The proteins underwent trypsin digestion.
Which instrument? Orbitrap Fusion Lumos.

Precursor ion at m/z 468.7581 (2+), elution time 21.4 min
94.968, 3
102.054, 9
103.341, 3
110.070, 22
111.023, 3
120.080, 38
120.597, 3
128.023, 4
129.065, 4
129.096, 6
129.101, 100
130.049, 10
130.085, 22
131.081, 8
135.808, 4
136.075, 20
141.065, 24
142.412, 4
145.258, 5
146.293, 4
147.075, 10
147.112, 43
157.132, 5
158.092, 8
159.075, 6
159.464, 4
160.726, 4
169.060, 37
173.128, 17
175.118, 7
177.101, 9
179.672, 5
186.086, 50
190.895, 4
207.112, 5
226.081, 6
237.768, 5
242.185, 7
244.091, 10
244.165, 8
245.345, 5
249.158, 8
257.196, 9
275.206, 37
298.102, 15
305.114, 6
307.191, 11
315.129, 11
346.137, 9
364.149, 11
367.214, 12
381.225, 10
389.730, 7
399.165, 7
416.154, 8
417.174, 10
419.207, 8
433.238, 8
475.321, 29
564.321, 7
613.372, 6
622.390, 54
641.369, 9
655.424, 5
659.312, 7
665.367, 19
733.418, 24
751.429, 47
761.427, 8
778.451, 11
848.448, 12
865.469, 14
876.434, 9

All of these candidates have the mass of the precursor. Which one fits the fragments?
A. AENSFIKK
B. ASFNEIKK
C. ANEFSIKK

(C)
Matched b and y ions: 6 for A, 7 for B and 9 for C.

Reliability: 0.99
Fragment matches:
102.05  E immonium
120.08  F immonium
129.10  y1-H2O
130.09  y1-NH3
147.11  y1
158.09  a2
169.06  b2-NH3
186.09  b2
226.08  NE-H2O internal
242.19  IK internal
244.09  NE internal
257.20  y2-H2O
275.21  y2
298.10  b3-NH3
315.13  b3
346.14  EFS-H2O internal
364.15  EFS internal
367.21  y6-H2O^2+
433.24  y7^2+
475.32  y4
622.39  y5
733.42  y6-H2O
751.43  y6
848.45  y7-NH3
865.47  y7